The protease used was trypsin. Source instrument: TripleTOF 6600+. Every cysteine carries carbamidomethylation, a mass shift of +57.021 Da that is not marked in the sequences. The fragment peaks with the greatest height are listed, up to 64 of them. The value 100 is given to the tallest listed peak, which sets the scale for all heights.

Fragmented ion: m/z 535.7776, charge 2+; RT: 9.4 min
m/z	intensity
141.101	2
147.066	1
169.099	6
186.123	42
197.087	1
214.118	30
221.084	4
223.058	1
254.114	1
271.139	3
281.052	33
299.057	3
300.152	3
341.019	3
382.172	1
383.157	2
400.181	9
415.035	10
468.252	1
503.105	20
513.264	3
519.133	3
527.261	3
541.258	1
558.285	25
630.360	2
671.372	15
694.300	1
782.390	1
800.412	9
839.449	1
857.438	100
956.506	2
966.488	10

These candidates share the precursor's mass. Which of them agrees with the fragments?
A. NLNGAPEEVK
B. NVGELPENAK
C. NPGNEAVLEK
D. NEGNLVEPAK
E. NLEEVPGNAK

Answer: B (NVGELPENAK). Totals of matched b and y ions: 1 for A, 9 for B, 1 for C, 1 for D and 1 for E.

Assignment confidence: very strong
Fragment assignments: 558.285 = y5+, 671.372 = y6+, 800.412 = y7+, 857.438 = y8+, 956.506 = y9+, 214.118 = b2+, 271.139 = b3+, 400.181 = b4+, 513.264 = b5+, 541.258 = y5-NH3+, 254.114 = b3-NH3+, 382.172 = b4-H2O+, 383.157 = b4-NH3+, 186.123 = a2+, 527.261 = prec-NH3++, 300.152 = int GEL